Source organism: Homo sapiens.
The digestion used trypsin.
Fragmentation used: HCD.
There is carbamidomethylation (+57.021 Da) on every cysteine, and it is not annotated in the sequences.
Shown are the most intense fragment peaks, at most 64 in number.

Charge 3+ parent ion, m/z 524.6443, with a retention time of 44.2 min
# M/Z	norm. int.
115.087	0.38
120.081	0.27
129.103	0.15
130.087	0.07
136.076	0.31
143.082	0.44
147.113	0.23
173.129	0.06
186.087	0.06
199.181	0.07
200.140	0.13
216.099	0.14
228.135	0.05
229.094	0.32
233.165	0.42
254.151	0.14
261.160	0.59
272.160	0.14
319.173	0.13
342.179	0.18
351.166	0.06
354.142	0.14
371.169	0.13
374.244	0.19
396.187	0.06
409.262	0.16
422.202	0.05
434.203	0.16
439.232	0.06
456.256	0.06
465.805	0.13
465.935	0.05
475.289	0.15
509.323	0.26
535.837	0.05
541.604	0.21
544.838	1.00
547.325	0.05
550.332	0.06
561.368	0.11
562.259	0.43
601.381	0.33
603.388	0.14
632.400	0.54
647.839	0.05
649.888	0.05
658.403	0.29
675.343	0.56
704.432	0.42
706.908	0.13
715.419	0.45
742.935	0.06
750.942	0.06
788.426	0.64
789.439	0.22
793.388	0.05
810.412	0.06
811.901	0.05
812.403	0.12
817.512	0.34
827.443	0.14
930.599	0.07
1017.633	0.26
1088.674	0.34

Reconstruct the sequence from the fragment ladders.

The precursor at m/z 524.6443 with charge 3+ has a neutral mass of 1570.911 Da.

y series, C-terminal residue first, counted from water plus a proton (19.018):
y1 147.113: +128.095 = K
y? 475.289: +328.176 = a gap, left open
y? 603.388: +128.099 = K
y? 704.432: +101.044 = T
y? 817.512: +113.080 = L/I
y? 930.599: +113.087 = L/I
y? 1017.633: +87.034 = S
y? 1088.674: +71.041 = A
Beyond the last y ion, up to the whole peptide (MH+): 483.24 = a gap, left open

b series, N-terminal end first, starting from the mass of a proton (1.007):
b2 143.082: +142.075 = tentatively A + A
b4 371.169: +228.087 = a gap that may be M + P, or N + N (this step gives no order)

Joining the ladders at b 371.169 and y 1088.674: 113.08 = L/I

Putting the steps together: [142.075 Da][228.087 Da]LASLLTK[328.176 Da]K. This is not a full sequence. L = Leu or Ile.

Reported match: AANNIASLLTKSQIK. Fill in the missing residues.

142.075 = AA (calculated 142.074)
228.087 = NN (calculated 228.086)
328.176 = SQI (calculated 328.175)
Whole peptide: calculated 1570.904 Da, measured 1570.911.

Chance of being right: 99%
Labelled peaks: a2 115.087, y1-H2O 129.103, y1-NH3 130.087, b2 143.082, y1 147.113, int AN 186.087, int NI-CO 200.140, int SQ 216.099, int NI 228.135, int NN 229.094, int IAS-H2O 254.151, int IAS 272.160, int NNI 342.179, b4-NH3 354.142, b4 371.169, y7(2+) 409.262, y8(2+) 465.805, y4 475.289, y9(2+) 509.323, y10-H2O(2+) 535.837, y10(2+) 544.838, y11(2+) 601.381, y5 603.388, y12-NH3(2+) 649.888, y12(2+) 658.403, y6 704.432, y13-NH3(2+) 706.908, y13(2+) 715.419, y14(2+) 750.942, y7 817.512, y8 930.599, y9 1017.633, y10 1088.674